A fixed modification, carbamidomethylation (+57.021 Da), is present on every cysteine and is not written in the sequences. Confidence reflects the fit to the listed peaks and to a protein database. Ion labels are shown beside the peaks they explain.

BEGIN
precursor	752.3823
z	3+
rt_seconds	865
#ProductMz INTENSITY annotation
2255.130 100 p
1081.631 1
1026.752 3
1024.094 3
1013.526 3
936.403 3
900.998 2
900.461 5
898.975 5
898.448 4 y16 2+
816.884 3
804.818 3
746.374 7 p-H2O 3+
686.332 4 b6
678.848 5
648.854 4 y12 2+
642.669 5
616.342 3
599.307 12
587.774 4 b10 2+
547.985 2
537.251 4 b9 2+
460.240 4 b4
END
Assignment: ETTKPESWNTPSGPKPENKK
ID confidence: 90%
Next best: nothing close
Molecular formula: C98H155N27O34; Precursor error: +0.9 ppm; Intensity explained: 69%; Bond coverage: 5 of 19; Protein: TM2 domain-containing membrane protein YozV (SAMN05444388_10828, A0A1M5R6N3); Position in protein: 2-21; Species: Flavobacterium johnsoniae; Precursor neutral mass: 2254.125 Da; Order not fixed by the main ion series: E1-K4, P5-E6, S7-W8, P11-K20

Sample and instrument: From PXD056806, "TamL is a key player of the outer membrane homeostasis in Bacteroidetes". Biological source: Flavobacterium johnsoniae. The sample: medium: CYE medium. The digestion used trypsin. Spectrometer: timsTOF Pro.